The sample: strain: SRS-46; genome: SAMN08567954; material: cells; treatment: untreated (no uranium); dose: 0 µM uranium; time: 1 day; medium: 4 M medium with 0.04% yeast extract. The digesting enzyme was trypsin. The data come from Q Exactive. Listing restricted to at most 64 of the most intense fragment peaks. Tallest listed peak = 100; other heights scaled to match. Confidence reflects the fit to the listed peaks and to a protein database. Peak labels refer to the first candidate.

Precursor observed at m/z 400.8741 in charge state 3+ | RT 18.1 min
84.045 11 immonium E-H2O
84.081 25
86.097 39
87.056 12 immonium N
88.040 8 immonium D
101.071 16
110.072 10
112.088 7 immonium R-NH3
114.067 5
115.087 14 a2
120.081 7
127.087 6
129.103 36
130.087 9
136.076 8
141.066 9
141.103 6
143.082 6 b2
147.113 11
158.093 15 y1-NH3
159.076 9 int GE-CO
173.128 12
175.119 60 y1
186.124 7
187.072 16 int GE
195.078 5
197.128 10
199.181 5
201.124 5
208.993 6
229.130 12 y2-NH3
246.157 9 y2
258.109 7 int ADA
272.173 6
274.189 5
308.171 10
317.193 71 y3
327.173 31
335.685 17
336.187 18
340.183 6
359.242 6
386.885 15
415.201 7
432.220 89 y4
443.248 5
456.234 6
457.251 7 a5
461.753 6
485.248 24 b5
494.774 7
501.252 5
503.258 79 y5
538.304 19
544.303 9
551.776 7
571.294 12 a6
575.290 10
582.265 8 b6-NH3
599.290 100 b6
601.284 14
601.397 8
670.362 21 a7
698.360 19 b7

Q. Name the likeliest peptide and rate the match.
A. {"AARGENVADAAR": "secure, 99%"}